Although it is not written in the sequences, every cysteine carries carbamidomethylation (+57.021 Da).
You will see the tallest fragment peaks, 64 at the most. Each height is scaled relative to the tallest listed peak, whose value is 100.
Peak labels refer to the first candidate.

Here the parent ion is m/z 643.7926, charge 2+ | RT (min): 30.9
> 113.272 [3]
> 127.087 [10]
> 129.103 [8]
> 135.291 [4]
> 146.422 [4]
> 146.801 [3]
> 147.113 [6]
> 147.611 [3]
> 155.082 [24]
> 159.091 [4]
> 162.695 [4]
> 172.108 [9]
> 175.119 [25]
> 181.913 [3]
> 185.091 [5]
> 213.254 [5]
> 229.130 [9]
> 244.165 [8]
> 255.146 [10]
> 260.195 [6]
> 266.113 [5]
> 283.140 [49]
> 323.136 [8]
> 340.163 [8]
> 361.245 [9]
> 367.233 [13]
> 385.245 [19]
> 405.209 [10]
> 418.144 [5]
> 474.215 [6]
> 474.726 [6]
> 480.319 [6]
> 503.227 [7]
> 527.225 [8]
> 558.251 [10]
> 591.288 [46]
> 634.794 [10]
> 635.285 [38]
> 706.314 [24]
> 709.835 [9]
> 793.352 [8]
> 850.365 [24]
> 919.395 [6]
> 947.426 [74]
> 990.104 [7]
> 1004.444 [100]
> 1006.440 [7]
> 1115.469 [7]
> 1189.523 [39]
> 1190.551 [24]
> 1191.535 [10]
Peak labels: 175.119 (y1) | 405.209 (y3) | 591.288 (y4) | 706.314 (y5) | 793.352 (y6) | 850.365 (y7) | 947.426 (y8) | 474.215 (y8 2+) | 1004.444 (y9) | 1189.523 (y11) | 155.082 (b2) | 283.140 (b3) | 340.163 (b4) | 1115.469 (y10-NH3) | 266.113 (b3-NH3) | 323.136 (b4-NH3) | 127.087 (a2) | 255.146 (a3) | 634.794 (parent-H2O 2+) | 635.285 (parent-NH3 2+) | 159.091 (Imm-W)
Match: PGQGPGSDWTER - 0.99
Mods: none | Formula: C54H79N17O20 | Calculated mass: 1285.5687 Da | Precursor error: +1.5 ppm | Backbone bonds with an ion: 10 of 11 | Taxon: Homo sapiens

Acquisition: The analysed material came from Homo sapiens. Tandem mass spectra were obtained by HCD.